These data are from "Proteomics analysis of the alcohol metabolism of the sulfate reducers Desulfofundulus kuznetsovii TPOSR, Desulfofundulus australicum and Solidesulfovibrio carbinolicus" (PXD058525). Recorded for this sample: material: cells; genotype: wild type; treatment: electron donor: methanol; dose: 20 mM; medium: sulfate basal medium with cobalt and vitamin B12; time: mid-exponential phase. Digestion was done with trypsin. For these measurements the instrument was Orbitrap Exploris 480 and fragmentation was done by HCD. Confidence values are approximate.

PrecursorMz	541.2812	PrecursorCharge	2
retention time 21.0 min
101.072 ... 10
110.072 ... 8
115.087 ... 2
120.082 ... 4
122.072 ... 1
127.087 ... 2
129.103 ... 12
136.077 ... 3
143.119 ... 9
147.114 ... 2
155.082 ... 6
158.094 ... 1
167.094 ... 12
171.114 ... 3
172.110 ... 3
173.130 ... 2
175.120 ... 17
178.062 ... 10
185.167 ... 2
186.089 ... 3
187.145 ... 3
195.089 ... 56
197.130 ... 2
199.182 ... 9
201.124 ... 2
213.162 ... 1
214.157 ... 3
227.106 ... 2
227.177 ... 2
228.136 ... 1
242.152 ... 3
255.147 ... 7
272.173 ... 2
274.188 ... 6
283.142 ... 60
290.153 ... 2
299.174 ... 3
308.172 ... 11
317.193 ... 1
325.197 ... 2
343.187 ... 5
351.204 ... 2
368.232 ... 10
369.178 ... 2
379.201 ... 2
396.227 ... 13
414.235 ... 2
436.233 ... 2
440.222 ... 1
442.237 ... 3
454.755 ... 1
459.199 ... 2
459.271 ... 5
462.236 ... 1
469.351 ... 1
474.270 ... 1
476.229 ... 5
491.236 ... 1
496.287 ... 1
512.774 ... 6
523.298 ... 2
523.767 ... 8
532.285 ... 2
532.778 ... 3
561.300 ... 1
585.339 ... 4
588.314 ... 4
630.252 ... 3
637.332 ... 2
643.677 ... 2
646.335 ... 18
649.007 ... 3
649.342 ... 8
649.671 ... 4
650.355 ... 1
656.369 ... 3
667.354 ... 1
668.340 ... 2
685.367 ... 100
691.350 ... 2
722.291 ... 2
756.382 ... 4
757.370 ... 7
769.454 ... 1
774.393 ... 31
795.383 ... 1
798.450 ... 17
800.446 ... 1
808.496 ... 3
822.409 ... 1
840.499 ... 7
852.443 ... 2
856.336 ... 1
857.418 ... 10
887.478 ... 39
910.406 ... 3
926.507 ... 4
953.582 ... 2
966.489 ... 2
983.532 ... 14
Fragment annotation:
* 175.120 = y1+ +R
* 476.229 = y3+ +WD
* 646.335 = y5+ +GI
* 774.393 = y6+ +Q
* 887.478 = y7+ +I
* 512.774 = y8++ +H
* 195.089 = b2+ +GH
* 308.172 = b3+ +I
* 436.233 = b4+ +Q
* 158.094 = y1-NH3+
* 459.199 = y3-NH3+
* 756.382 = y6-H2O+
* 757.370 = y6-NH3+
* 167.094 = a2+
* 299.174 = int. IQG
* 101.072 = imm(Q)
* 110.072 = imm(H)
Best candidate: GHIQGIWDR - 99%
PTMs: none | Elemental formula: C48H72N16O13 | Mass error: +1.3 ppm | Matched intensity: 34% | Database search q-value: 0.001 | Protein match: Acetyl-coenzyme A carboxylase carboxyl transferase subunits beta/alpha (C3Y92_14705, A0A4P6HMF1) | Position in protein: 718-726 | Measured neutral mass: 1080.548 Da